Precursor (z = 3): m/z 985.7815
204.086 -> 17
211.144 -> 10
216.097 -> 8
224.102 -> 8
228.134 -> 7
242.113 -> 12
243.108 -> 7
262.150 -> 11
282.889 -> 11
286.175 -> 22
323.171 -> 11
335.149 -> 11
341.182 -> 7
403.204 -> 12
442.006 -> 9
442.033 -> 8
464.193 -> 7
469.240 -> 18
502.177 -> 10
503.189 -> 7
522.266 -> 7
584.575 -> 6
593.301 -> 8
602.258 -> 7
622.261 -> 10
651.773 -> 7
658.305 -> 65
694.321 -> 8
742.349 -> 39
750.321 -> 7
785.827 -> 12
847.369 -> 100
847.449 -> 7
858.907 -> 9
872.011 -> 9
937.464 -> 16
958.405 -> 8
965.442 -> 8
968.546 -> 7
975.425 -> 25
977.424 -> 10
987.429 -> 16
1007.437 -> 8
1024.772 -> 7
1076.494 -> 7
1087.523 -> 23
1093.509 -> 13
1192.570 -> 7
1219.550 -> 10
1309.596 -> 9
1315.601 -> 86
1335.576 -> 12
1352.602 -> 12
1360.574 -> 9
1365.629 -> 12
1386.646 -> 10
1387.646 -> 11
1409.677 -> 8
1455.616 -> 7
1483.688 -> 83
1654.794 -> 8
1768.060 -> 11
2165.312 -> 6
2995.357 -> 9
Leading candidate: MENGAVNNADSQAGLPAPGSVQPQSAEC[Carbamidomethyl]R
Probability correct: 90%
Next best: none
PTMs: carbamidomethylation on C28 | Precursor error: -0.7 ppm | Share of listed intensity explained: 59% | Cleavages seen: 11 of 28 | Residues whose order the peaks leave open: M1-A5, N7-L15, P18-V21, S25-A26, C28-R29
Ion assignments: [(211.144, "internal LP"), (216.097, "internal SQ"), (224.102, "internal PGS-H2O"), (228.134, "internal VQ"), (242.113, "internal PGS"), (243.108, "internal NGA"), (323.171, "internal PAPG"), (335.149, "y2"), (341.182, "internal PGSV"), (464.193, "y3"), (469.240, "internal PGSVQ"), (503.189, "b5"), (602.258, "b6"), (622.261, "y5"), (658.305, "y12²⁺"), (742.349, "y14²⁺"), (750.321, "y6"), (847.369, "y7"), (958.405, "y8-NH3"), (975.425, "y8"), (1315.601, "y12"), (1386.646, "y13"), (1387.646, "y13 M+1"), (1455.616, "b15-NH3"), (1483.688, "y14")]

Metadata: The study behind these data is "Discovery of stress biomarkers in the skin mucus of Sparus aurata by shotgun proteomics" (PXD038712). The origin of the sample is Sparus aurata. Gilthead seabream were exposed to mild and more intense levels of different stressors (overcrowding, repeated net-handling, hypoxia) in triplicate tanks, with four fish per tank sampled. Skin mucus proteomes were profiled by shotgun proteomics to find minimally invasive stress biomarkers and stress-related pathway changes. Conditions of this sample: material: skin mucus; treatment: hypoxia. Peptides were generated by digestion with trypsin. Which instrument? Q Exactive.